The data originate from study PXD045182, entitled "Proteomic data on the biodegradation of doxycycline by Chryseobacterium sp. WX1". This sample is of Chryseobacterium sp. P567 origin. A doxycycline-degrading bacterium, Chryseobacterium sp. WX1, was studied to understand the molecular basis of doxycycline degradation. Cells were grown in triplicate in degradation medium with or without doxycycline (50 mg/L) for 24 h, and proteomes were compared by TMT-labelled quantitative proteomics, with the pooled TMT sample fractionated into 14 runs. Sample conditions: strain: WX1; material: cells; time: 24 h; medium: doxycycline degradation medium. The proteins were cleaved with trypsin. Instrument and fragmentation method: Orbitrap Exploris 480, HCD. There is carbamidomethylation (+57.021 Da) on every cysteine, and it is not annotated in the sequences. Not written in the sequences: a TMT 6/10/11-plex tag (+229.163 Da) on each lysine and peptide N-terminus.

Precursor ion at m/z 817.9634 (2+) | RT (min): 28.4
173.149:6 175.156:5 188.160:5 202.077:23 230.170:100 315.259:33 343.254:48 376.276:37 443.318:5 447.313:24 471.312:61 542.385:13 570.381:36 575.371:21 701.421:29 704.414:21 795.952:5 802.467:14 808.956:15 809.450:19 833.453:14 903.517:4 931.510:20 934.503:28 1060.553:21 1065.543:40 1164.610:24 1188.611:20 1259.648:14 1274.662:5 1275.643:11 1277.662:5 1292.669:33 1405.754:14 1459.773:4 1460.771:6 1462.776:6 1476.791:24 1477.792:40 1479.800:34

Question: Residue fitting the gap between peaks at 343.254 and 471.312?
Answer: Subtraction gives 128.058, which matches the residue mass of glutamine (Q) (128.059).

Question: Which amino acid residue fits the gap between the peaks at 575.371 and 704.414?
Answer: Here the gap is 129.043, a match for glutamate (E) with its residue mass of 129.043.

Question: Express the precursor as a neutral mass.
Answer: The expression (m/z − 1.00728) × 2 evaluates to 1633.912 Da.

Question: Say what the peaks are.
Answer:
376.276: y1
447.313: y2
575.371: y3
704.414: y4
833.453: y5
934.503: y6
1065.543: y7
1164.610: y8
1292.669: y9
343.254: b1
471.312: b2
570.381: b3
701.421: b4
802.467: b5
931.510: b6
1060.553: b7
1188.611: b8
1259.648: b9
1274.662: y9-H2O
1275.643: y9-NH3
315.259: a1
443.318: a2
542.385: a3
903.517: a6
808.956: p-H2O++
809.450: p-NH3++
230.170: intact tag

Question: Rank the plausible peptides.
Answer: {"IQVMTEEQAK": "almost certain, 99%"}

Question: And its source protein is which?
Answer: Catalase (EG352_13540, A0AAD0YX45, Chryseobacterium indologenes), residues 260 to 269 (other genes whose proteins hold it: 2).

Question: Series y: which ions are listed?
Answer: y1, y2, y3, y4, y5, y6, y7, y8 and y9.

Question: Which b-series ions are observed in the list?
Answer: b1, b2, b3, b4, b5, b6, b7, b8 and b9.